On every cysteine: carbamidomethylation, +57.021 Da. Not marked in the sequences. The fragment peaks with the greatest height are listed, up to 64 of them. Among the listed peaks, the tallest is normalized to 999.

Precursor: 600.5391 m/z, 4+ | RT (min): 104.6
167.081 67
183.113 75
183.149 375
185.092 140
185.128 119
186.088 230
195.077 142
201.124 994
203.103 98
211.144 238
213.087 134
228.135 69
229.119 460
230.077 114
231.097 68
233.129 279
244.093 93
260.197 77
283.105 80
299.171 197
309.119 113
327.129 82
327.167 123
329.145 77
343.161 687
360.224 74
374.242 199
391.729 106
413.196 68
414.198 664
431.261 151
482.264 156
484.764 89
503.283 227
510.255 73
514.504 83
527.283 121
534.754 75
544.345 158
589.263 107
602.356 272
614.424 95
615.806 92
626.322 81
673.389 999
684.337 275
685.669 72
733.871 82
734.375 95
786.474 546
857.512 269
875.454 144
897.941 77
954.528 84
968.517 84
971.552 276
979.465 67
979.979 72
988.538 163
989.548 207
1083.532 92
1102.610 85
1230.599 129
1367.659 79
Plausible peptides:
1) ETNPYDNVVHFDGETHLANVK: 99%
Modifications: none; Chemical formula: C105H155N29O36; Monoisotopic mass: 2398.1190 Da; Error: +3.5 ppm; Bonds covered: 13 of 20; Protein's organism: Caenorhabditis elegans; Neutral mass: 2398.127 Da; Order taken from the database: E1-T2, D6-V8, G13-E14, T15-H16, N19-K21
Marked peaks:
- y3, 360.224
- y4, 431.261
- y5, 544.345
- y7^2, 391.729
- y9, 968.517
- y9^2, 484.764
- y10, 1083.532
- y11, 1230.599
- y11^2, 615.806
- y12, 1367.659
- y12^2, 684.337
- y13^2, 733.871
- y16^2, 897.941
- y17^2, 979.465
- y18^3, 685.669
- y18^4, 514.504
- b2, 231.097
- b2-18, 213.087
- b3-18, 327.129
- a2, 203.103
- y13^2 iso1, 734.375

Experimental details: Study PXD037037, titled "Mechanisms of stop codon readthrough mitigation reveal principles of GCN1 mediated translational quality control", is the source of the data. Organisms in this study: Caenorhabditis elegans and Homo sapiens. Peptides were produced with trypsin as the protease. Mass spectrometer Q Exactive HF, fragmentation HCD.